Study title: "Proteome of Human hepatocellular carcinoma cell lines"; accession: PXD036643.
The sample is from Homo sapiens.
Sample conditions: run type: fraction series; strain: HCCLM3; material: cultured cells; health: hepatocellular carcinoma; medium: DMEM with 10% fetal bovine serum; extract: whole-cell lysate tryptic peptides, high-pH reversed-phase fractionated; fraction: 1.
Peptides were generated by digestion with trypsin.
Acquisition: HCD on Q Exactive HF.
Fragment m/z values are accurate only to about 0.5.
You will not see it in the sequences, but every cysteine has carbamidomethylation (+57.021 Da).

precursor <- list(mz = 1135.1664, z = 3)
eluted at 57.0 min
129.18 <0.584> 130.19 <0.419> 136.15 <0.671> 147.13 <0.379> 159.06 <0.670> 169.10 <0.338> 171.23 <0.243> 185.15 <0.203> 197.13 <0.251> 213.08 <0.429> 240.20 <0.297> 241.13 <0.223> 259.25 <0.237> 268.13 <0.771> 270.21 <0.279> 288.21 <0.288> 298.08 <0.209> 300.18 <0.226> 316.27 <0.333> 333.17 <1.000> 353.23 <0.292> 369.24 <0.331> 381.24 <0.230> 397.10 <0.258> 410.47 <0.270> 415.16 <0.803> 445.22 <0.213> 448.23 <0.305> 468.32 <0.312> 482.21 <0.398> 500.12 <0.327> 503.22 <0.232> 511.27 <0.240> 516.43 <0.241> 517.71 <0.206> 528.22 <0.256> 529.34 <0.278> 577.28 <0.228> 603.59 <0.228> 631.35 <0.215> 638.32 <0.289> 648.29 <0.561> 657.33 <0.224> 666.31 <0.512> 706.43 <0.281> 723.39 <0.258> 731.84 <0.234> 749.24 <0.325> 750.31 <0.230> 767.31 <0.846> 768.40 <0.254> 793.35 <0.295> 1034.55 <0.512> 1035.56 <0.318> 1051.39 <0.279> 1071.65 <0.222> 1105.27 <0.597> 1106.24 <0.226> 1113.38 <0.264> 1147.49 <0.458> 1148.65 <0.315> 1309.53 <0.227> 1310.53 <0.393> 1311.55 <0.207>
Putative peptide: TPDTNHTPVALYPDSDLEKEEEESEEDWK
Conf.: near certain, 99%
Next best: nothing close
Formula: C146H215N35O59
Matched intensity: 53%
Backbone bonds with an ion: 16 of 28
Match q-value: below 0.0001
Labelled peaks: 129.18 [y1-H2O] | 136.15 [Y immonium] | 147.13 [y1] | 159.06 [W immonium] | 333.17 [y2] | 397.10 [b4-H2O or y6^2] | 415.16 [b4] | 448.23 [y3] | 482.21 [b9^2] | 511.27 [b5-H2O] | 517.71 [b10^2] | 529.34 [b5] | 577.28 [y4] | 638.32 [a6] | 648.29 [b6-H2O] | 666.31 [b6] | 706.43 [y5] | 767.31 [b7] | 768.40 [b7 13C] | 793.35 [y6] | 1034.55 [b10] | 1035.56 [b10 13C] | 1051.39 [y8] | 1147.49 [b11] | 1148.65 [b11 13C] | 1309.53 [y10] | 1310.53 [b12] | 1311.55 [b12 13C]